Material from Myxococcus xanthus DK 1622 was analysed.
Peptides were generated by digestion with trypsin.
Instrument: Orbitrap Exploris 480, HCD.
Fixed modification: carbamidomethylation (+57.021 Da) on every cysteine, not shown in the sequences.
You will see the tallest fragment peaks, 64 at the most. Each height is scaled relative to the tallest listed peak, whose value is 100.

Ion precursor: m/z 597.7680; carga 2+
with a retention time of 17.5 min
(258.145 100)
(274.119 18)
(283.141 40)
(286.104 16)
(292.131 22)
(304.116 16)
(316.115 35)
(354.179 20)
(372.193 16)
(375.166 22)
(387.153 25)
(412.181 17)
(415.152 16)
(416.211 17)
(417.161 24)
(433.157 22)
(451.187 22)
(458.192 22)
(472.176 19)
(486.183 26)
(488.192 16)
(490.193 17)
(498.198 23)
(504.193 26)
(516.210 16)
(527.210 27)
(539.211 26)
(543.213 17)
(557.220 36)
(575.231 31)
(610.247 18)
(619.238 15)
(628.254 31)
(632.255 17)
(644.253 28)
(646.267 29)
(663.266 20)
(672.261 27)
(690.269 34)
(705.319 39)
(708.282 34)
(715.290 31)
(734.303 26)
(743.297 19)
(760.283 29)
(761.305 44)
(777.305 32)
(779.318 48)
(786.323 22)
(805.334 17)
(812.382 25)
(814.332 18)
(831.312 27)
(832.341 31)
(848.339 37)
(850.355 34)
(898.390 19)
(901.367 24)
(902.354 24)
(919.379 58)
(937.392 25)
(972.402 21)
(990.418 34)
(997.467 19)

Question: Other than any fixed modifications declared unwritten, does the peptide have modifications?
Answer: Modifications to report: none.

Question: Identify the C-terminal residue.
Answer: Alanine (A).

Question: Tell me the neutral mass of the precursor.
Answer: Computed: 1193.521 Da. Method: (m/z − 1.00728) × 2.

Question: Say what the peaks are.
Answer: 258.15 -> y3 | 416.21 -> y5 | 990.42 -> y11 | 292.13 -> b3 | 708.28 -> b7 | 779.32 -> b8 | 850.36 -> b9 | 937.39 -> b10 | 274.12 -> b3-H2O | 375.17 -> b4-H2O | 490.19 -> b5-H2O | 619.24 -> b6-H2O | 690.27 -> b7-H2O | 761.31 -> b8-H2O | 832.34 -> b9-H2O | 919.38 -> b10-H2O | 316.12 -> int DEA | 387.15 -> int DEAA | 417.16 -> int TDEA | 433.16 -> int STDE

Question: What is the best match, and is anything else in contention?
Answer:
  GFSTDEAAASAPA - confident

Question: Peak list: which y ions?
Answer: y3, y5 and y11.

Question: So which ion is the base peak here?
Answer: What appears at m/z 258.145 is y3, namely the last 3 residues (APA), charge 1+.

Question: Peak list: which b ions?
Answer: b3, b7, b8, b9 and b10.

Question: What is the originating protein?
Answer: Uncharacterized protein (MXAN_2454, Q1D9J9), residues 111 to 123.